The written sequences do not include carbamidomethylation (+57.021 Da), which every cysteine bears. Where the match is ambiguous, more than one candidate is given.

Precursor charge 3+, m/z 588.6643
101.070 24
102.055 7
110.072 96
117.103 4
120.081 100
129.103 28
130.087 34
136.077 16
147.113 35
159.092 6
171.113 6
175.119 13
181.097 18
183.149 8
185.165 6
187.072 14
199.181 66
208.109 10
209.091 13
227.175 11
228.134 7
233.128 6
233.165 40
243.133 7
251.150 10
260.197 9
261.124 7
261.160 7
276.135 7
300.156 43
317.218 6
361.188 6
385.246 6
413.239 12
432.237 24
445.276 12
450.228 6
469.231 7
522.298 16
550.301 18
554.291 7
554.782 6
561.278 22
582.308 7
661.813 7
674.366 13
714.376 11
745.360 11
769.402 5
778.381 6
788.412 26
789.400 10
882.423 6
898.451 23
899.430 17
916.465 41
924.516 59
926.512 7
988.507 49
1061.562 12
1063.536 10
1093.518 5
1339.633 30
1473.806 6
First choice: ILGELIHPIAM[Oxidation]DQGLK (high)
Modified residues: oxidation on M11
Precursor error: +3.4 ppm
Matched intensity: 46%
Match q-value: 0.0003
Order not shown by the fragments: G3-E4, L5-H7, P8-I9, A10-D12
Peak assignments:
101.070 24 Q immonium
102.055 7 E immonium
110.072 96 H immonium
117.103 4 ?
120.081 100 ?
129.103 28 y1-H2O
130.087 34 y1-NH3
136.077 16 ?
147.113 35 y1
159.092 6 ?
171.113 6 ?
175.119 13 ?
181.097 18 ?
183.149 8 ?
185.165 6 ?
187.072 14 ?
199.181 66 a2
208.109 10 ?
209.091 13 ?
227.175 11 b2
228.134 7 ?
233.128 6 ?
233.165 40 ?
243.133 7 ?
251.150 10 ?
260.197 9 y2
261.124 7 ?
261.160 7 ?
276.135 7 ?
300.156 43 int. LGE
317.218 6 y3
361.188 6 ?
385.246 6 a4
413.239 12 b4
432.237 24 ?
445.276 12 y4
450.228 6 ?
469.231 7 ?
522.298 16 ?
550.301 18 ?
554.291 7 y10-H2O^2+
554.782 6 y10-NH3^2+
561.278 22 ?
582.308 7 ?
661.813 7 ?
674.366 13 ?
714.376 11 y7-CH4SO
745.360 11 ?
769.402 5 y14^2+
778.381 6 y7
788.412 26 ?
789.400 10 ?
882.423 6 ?
898.451 23 ?
899.430 17 ?
916.465 41 ?
924.516 59 y9-CH4SO
926.512 7 ?
988.507 49 y9
1061.562 12 ?
1063.536 10 ?
1093.518 5 ?
1339.633 30 ?
1473.806 6 y14-CH4SO
Apparently also in the isolation window: LFQNLEAWR, charge 2, m/z 588.81; its peaks: y1 175.119, b2 261.160, y3 432.237, y4 561.278, y5 674.366, y7 916.465, y8 1063.536

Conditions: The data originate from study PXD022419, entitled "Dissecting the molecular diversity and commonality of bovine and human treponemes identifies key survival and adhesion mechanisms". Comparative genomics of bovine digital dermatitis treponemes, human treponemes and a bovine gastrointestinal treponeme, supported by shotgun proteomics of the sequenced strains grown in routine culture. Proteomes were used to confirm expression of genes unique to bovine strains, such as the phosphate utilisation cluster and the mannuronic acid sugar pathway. Sample conditions: organism: Treponema pedis; material: cell pellet. Enzyme: trypsin. For these measurements the instrument was Q Exactive.